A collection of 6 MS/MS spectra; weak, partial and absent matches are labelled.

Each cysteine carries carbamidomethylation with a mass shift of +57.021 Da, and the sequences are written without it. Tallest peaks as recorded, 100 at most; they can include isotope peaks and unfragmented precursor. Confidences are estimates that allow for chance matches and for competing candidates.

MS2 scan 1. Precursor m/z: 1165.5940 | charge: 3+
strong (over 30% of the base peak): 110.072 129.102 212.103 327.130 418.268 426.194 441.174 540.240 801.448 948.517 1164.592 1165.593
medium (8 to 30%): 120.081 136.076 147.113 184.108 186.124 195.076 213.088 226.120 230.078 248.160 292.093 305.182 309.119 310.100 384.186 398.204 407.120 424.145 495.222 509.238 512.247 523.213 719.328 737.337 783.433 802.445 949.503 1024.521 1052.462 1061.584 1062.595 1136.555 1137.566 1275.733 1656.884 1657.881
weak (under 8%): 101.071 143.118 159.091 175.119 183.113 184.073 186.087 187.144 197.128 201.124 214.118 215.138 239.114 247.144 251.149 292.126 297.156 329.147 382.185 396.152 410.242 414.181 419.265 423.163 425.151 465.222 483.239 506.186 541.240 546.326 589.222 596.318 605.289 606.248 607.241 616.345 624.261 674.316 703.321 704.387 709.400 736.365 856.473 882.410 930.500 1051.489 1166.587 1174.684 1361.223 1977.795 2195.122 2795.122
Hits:
#1 NPDNVTLYQFMGKDNVPFHTIIFPGTQLGTK picked at isotope +2 0.80
#2 NPDNVTLYQFMGKDN[Deamidated]VPFHTIIFPGTQLGTK picked at isotope +1 0.15
Protein match: methionine--tRNA ligase (NCU07451, Q7SF04); Position in protein: 323-353; Neutral mass: 3493.760 Da (M+2 peak)
Identified fragments, taking the likeliest candidate: y1 (147.113), y2 (248.160), y3 (305.182), y4 (418.268), y5 (546.326), y7 (704.387), y8 (801.448), y9 (948.517), y11 (1174.684), y12 (1275.733), b2 (212.103), b3 (327.130), b4 (441.174), b5 (540.240), y1-H2O (129.102), y4-NH3^2 (201.124), y8-H2O (783.433), y9-H2O (930.500), b2-NH3 (195.076), b3-H2O (309.119), b3-NH3 (310.100), b4-H2O (423.163), b4-NH3 (424.145), b5-NH3 (523.213), b6-NH3 (624.261), b7-H2O (736.365), a2 (184.108), a5 (512.247), int. GK (186.124), int. TL-CO (187.144), int. VP (197.128), int. PD (213.088), int. NV (214.118), int. TL (215.138), int. DN (230.078), int. HT (239.114), int. DNV (329.147), int. PFH (382.185), int. PGTQ (384.186), int. PFHT (483.239), int. PFHTI (596.318), int. PFHTII (709.400), imm Q (101.071), imm H (110.072), imm F (120.081), imm Y (136.076), b4-NH3 iso1 (425.151), b5 iso1 (541.240), y8 iso1 (802.445)

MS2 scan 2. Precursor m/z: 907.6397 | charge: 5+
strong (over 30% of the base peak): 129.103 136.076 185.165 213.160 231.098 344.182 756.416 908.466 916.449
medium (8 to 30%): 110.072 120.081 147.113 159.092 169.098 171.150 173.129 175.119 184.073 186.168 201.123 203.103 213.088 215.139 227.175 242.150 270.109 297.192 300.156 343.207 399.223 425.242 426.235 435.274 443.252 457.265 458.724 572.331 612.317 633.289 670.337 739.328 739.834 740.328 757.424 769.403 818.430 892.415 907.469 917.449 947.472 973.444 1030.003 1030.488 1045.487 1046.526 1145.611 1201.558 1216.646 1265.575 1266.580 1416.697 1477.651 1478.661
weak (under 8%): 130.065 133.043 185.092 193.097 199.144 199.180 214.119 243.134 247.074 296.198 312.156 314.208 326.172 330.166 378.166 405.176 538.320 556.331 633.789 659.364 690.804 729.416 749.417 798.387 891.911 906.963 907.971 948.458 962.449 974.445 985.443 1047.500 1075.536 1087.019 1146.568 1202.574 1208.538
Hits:
#1 IVTEILPAKEWWDAEQYHQLYLVNNPDGYECPSHFLR picked at isotope +3 0.25
#2 IVTEILPAKEWWDAEQYHQLYLVNN[Deamidated]PDGYECPSHFLR picked at isotope +2 0.25
#3 IVTEILPAKEWWDAEQYHQLYLVN[Deamidated]NPDGYECPSHFLR picked at isotope +2 0.25
#4 IVTEILPAKEWWDAEQYHQ[Deamidated]LYLVNNPDGYECPSHFLR picked at isotope +2 0.05
Neutral mass: 4533.162 Da (M+3 peak)
Identified fragments, taking the likeliest candidate: y1 (175.119), y3 (435.274), y4 (572.331), y5 (659.364), y6 (756.416), y7 (916.449), y7^2 (458.724), y8 (1045.487), y10 (1265.575), y10^2 (633.289), y11^2 (690.804), y12 (1477.651), y12^2 (739.328), b2 (213.160), b3 (314.208), b4 (443.252), b5 (556.331), b3-H2O (296.198), b4-H2O (425.242), b5-H2O (538.320), b14-NH3^2 (818.430), a2 (185.165), int. PA (169.098), int. VT-CO (173.129), int. PS (185.092), int. IL-CO (199.180), int. VT (201.123), int. TE-CO (203.103), int. PD (213.088), int. VN (214.119), int. EI-CO (215.139), int. IL (227.175), int. TE (231.098), int. QL (242.150), int. EI (243.134), int. PDG (270.109), int. PAK (297.192), int. VTE-H2O (312.156), int. TEI-H2O (326.172), int. VTE (330.166), int. TEI (344.182), int. PAKE (426.235), int. TEIL (457.265), int. PAKEW (612.317), imm H (110.072), imm F (120.081), imm C(cam) (133.043), imm Y (136.076), imm W (159.092), a2 iso1 (186.168), y10^2 iso1 (633.789), y12^2 iso1 (739.834), y6 iso1 (757.424), y7 iso1 (917.449), y10 iso1 (1266.580), y12 iso1 (1478.661)

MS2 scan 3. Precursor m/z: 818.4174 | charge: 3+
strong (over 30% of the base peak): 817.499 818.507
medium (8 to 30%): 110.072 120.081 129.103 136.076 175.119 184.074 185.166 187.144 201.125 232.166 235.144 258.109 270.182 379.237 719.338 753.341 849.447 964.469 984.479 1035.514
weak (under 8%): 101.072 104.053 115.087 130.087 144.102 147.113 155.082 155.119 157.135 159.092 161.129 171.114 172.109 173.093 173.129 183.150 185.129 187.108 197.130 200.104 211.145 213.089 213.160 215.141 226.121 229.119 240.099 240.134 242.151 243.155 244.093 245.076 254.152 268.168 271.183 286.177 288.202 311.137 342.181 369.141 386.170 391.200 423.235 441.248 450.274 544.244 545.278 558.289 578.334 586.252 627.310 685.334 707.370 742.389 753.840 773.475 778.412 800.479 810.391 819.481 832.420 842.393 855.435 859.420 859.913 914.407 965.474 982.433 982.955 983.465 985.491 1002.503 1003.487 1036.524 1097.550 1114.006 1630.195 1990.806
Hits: not identified
Neutral mass: 2452.230 Da

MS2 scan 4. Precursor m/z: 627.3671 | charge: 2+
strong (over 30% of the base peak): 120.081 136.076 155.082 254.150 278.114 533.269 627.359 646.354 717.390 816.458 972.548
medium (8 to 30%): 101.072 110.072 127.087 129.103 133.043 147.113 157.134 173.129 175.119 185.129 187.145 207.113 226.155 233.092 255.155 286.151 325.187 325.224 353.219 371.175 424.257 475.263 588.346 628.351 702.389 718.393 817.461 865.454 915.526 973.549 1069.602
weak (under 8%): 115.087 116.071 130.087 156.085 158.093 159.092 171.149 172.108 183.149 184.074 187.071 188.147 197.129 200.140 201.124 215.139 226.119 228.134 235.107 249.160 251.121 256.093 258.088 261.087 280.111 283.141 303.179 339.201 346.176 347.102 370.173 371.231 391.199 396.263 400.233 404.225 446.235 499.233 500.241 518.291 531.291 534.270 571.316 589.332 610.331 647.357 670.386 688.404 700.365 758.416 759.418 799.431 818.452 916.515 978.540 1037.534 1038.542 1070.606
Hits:
#1 ALPGVVALSE[Methyl]RQ 0.90
Protein match: Phosphoglycerate kinase (pgk-1, P38667); Position in protein: 407-418; Neutral mass: 1252.720 Da
Identified fragments: y2 (303.179), y3 (446.235), y4 (533.269), y5 (646.354), y6 (717.390), y7 (816.458), y8 (915.526), y9 (972.548), y10 (1069.602), b2 (185.129), b4 (339.201), y2-NH3 (286.151), y6-NH3 (700.365), y7-NH3 (799.431), a2 (157.134), int. PGV (254.150), int. PGVV (353.219), int. VALS (371.231), int. PGVVA (424.257), imm Q (101.072), int. PGV iso1 (255.155), y4 iso1 (534.270), y5 iso1 (647.357), y6 iso1 (718.393), y7 iso1 (817.461), y9 iso1 (973.549), y10 iso1 (1070.606)

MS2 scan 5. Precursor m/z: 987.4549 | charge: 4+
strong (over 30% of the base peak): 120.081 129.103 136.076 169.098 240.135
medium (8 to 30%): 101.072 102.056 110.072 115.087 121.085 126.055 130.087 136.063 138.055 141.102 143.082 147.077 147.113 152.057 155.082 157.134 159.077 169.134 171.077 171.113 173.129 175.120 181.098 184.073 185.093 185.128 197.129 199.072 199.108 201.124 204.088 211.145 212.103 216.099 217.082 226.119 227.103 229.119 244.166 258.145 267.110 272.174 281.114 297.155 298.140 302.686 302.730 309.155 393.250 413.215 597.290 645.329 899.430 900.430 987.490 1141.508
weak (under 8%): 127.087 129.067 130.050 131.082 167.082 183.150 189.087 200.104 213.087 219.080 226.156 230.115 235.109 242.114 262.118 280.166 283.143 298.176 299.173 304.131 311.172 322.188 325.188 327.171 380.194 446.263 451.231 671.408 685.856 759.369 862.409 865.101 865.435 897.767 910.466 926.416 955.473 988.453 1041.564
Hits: unidentified
Neutral mass: 3945.790 Da

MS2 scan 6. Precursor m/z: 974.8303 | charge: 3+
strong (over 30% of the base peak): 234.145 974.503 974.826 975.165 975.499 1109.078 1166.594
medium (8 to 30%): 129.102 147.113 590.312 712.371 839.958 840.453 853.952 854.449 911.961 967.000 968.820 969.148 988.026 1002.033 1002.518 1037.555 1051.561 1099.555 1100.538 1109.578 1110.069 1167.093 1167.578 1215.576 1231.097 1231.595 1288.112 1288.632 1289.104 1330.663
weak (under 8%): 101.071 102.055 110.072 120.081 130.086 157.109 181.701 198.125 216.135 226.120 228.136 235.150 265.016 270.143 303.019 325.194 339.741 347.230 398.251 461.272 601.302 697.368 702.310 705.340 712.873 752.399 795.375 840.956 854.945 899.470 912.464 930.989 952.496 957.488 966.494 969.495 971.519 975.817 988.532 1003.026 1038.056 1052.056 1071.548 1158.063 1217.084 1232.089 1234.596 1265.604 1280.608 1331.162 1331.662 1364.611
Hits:
#1 RQIPGAEFAEPARPSVPGAAVDDENLSK picked at isotope +1 0.99
Protein match: Eukaryotic translation initiation factor 2A (NCU06099, Q7S5I8); Position in protein: 496-523; Neutral mass: 2921.469 Da (M+1 peak)
Identified fragments: y1 (147.113), y2 (234.145), y3 (347.230), y4 (461.272), y5 (590.312), y6 (705.340), y12 (1215.576), y18^2 (911.961), b3 (398.251), b7 (752.399), b8 (899.470), b10 (1099.555), b13^2 (712.371), b16^2 (853.952), b18^2 (930.989), b19^2 (966.494), b20^2 (1002.033), b21^2 (1051.561), b22^2 (1109.078), b23^2 (1166.594), b24^2 (1231.097), b25^2 (1288.112), y1-H2O (129.102), y1-NH3 (130.086), y2-H2O (216.135), y11-H2O (1100.538), b9-H2O (952.496), b19-H2O^2 (957.488), b23-NH3^2 (1158.063), prec-NH3^3 (968.820), prec^3 (974.503), int. PGA (226.120), int. NL (228.136), imm Q (101.071), imm E (102.055), imm F (120.081), y2 iso1 (235.150), b13^2 iso1 (712.873), b16^2 iso1 (854.449), b16^2 iso2 (854.945), y18^2 iso1 (912.464), b19^2 iso1 (967.000), prec-NH3^3 iso1 (969.148), b21^2 iso1 (1052.056), b22^2 iso1 (1109.578), b23^2 iso1 (1167.093), b24^2 iso1 (1231.595), b24^2 iso2 (1232.089)

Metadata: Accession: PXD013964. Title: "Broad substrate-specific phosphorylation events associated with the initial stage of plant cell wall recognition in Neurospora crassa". organism=Neurospora crassa. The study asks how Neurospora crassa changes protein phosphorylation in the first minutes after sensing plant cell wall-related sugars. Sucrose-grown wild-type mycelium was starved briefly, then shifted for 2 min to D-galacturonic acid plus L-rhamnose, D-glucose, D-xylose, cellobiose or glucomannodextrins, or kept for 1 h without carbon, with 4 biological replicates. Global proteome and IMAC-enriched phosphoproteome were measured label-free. Proteolytic enzyme: trypsin. The measurements were made on Q Exactive.